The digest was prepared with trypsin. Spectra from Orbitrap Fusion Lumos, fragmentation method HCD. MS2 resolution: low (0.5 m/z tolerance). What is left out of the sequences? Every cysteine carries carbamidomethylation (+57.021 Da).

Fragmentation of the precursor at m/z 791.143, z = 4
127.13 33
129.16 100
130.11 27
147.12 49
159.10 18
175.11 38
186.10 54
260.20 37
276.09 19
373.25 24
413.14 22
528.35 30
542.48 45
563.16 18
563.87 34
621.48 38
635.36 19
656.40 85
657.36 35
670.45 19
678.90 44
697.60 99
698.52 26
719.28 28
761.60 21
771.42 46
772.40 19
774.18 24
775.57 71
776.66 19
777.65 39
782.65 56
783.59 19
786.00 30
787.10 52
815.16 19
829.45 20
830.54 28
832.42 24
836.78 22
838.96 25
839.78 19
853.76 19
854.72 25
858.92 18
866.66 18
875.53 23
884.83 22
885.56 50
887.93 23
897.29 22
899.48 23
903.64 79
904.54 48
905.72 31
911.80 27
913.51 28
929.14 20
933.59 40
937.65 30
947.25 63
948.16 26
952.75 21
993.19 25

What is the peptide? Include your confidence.
GKDEAM[Oxidation]AIGGHWSPSLDGPNPEKDPSVLIK
P(correct): 99%

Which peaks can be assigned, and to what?
129.16: y1-H2O
147.12: y1
159.10: imm. W
186.10: b2
260.20: y2
373.25: y3
413.14: b4-NH3
542.48: b11^2
635.36: b12^2
656.40: y6
657.36: y6 M+1
678.90: b13^2
697.60: y13^2
719.28: b7
771.42: y7
772.40: y7 M+1
777.65: y22^3
832.42: b8
838.96: y24^3
884.83: b17^2
887.93: y25^3
899.48: y8
903.64: y17^2
913.51: b18^2
947.25: y18^2

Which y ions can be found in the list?
y1, y2, y3, y6, y7, y8, y13, y17, y18, y22, y24 and y25.

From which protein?
Cell division cycle and apoptosis regulator protein 1 (Ccar1, Q8CH18), residues 490 to 519.

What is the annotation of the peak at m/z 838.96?
Assignment for m/z 838.96: y24^3, i.e. the last 24 residues (AIGGHWSPSLDGPNPEKDPSVLIK), charge 3+.